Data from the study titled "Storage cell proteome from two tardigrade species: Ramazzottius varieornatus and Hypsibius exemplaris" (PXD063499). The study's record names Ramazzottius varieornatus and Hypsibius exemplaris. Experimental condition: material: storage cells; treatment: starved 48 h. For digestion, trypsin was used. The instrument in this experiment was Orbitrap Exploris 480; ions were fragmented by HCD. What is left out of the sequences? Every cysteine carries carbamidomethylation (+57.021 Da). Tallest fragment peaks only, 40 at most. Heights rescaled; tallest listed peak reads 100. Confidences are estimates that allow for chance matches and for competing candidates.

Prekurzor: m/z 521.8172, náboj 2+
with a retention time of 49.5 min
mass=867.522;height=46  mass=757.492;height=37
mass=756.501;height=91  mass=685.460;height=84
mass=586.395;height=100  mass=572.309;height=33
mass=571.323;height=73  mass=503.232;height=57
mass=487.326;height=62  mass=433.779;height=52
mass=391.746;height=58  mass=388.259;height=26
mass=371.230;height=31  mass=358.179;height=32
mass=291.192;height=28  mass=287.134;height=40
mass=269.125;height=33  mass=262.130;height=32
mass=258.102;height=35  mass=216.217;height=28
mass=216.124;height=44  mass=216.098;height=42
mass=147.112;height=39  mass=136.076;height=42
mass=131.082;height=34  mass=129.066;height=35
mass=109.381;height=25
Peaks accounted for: y1 147.112, y3 388.259, y4 487.326, y5 586.395, y6 685.460, y7 756.501, b3 287.134, b4 358.179, y3-NH3 371.230, y8-NH3 867.522, b3-H2O 269.125, a2 131.082, internal SQ 216.098
Best match: ASQAVVVQLK
Match confidence: secure, 99%
Mods: none | Formula: C46H83N13O14 | Monoisotopic mass: 1041.6182 Da | Mass error: +1.5 ppm | Intensity explained: 53% | Bonds covered: 6 of 9 | Taxon: Hypsibius exemplaris | Neutral mass: 1041.620 Da | Order not shown by the fragments: A1-Q3, Q8-L9